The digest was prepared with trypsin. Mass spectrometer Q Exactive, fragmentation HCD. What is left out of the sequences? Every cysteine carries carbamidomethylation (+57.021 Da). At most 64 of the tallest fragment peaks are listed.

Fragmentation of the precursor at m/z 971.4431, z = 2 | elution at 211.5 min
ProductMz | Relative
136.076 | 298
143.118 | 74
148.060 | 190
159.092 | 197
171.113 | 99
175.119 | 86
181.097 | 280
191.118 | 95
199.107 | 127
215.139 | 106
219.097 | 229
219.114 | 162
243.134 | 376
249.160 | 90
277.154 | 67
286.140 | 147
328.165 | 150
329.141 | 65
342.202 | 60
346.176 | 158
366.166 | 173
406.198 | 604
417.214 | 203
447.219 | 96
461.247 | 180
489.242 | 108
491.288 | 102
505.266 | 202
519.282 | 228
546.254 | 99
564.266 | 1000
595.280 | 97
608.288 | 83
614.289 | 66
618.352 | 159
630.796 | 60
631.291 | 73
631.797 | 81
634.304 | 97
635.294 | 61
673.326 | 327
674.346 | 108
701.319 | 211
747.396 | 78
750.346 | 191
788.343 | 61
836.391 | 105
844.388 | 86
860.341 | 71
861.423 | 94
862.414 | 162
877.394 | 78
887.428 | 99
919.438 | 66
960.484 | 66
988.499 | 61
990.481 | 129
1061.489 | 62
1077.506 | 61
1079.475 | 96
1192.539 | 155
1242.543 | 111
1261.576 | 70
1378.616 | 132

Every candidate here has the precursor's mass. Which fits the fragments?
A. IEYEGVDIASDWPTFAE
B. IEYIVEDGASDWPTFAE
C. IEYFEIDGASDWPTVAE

Option B: IEYIVEDGASDWPTFAE. Matched b and y ions per candidate: 12 for A, 16 for B and 4 for C.

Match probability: 0.99
Ions assigned:
  136.076 Imm-Y
  148.060 y1
  159.092 Imm-W
  171.113 int. PT-CO
  181.097 int. PT-H2O
  191.118 int. FA-CO
  199.107 int. PT
  215.139 a2
  219.097 y2
  219.114 int. FA
  243.134 b2
  249.160 int. YI-CO
  277.154 int. YI
  328.165 int. PTF-H2O
  342.202 int. IVE
  346.176 int. PTF
  366.166 y3
  406.198 b3
  417.214 int. PTFA
  491.288 a4
  505.266 int. EYIV
  519.282 b4
  546.254 y5-H2O
  564.266 y5
  618.352 b5
  747.396 b6
  750.346 y6
  862.414 b7
  919.438 b8
  990.481 b9
  1077.506 b10
  1192.539 b11
  1378.616 b12